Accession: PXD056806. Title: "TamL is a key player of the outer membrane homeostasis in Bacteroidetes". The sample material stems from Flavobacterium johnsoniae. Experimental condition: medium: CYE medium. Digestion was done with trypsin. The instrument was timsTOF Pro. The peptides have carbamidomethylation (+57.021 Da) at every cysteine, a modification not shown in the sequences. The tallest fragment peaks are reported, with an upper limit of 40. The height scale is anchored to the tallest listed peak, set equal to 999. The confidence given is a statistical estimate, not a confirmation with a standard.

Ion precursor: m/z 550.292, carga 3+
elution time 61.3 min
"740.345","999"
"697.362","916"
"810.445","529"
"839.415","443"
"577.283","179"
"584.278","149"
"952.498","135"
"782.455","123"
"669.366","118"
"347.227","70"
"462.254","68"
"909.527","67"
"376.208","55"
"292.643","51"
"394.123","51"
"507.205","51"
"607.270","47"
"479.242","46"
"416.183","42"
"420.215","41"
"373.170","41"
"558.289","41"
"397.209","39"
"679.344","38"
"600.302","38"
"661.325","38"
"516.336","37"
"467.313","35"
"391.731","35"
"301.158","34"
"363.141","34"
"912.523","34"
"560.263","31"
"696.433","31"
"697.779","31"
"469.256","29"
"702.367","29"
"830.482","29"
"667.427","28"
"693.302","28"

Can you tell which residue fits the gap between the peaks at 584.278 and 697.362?
The step is 113.084; leucine or isoleucine (L/I) has residue mass 113.084 and matches it.

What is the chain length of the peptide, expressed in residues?
Number of residues: 15.

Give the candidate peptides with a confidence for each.
DSGRPALIVYDDLSK
Match probability: 99%

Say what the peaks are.
b6(2+) at 292.64, y3 at 347.23, int YDD at 394.12, b8-17(2+) at 397.21, y7(2+) at 420.22, y4 at 462.25, int YDDL at 507.21, y5 at 577.28, b6 at 584.28, a7 at 669.37, b7 at 697.36, y6 at 740.35, a8 at 782.46, b8 at 810.45, y7 at 839.42, y8 at 952.50

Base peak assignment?
m/z 740.345 is assigned as y6, that is, the last 6 residues (YDDLSK), charge 1+.

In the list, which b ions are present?
b6, b7 and b8.

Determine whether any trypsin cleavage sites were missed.
No missed cleavages.